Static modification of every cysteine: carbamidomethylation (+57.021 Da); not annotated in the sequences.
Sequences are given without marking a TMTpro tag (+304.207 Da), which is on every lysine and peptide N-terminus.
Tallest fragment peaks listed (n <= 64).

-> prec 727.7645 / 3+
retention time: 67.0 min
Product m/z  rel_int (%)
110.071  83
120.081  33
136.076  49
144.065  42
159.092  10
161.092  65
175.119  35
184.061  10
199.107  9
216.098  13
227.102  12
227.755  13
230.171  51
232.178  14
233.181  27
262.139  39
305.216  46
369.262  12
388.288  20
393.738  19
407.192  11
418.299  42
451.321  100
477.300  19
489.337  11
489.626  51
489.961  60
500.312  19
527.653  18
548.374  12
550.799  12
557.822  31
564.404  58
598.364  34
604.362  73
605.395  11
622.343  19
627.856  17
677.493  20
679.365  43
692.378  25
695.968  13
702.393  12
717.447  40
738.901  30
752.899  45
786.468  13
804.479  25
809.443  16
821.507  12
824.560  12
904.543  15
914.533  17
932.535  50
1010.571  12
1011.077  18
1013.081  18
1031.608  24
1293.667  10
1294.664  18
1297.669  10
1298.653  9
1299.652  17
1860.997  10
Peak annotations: 120.081: immonium F | 305.216: cleaved tag | 369.262: b1++ | 451.321: y1 | 500.312: b3++ | 557.822: b4++ | 564.404: y2 | 622.343: b5++ | 677.493: y3 | 679.365: b6++ | 752.899: b7++ | 809.443: b8++ | 824.560: y4
Proposed sequence: KFDDENFILK
Estimated probability: 0.99
PTMs: only the fixed ones; Elemental formula: C83[13C]21H164N16[15N]6O27; Theoretical neutral mass: 2180.2663 Da; Precursor error: +2.5 ppm; Share of listed intensity explained: 26%; Bonds covered: 8 of 9; From protein: Peptidyl-prolyl cis-trans isomerase E (PPIE, Q9UNP9); Position in protein: 218-227; Taxon: Homo sapiens; Measured neutral mass: 2180.272 Da; Stretches of unproven order: F2-D3

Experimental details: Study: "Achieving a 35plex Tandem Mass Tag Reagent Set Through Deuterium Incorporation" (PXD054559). This one is from Homo sapiens. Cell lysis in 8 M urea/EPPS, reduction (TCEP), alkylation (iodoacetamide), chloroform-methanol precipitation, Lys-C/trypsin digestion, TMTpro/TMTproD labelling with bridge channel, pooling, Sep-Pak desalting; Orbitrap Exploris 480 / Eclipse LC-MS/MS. Experimental condition: material: cells. Cleaved with trypsin. The data were collected using HCD fragmentation.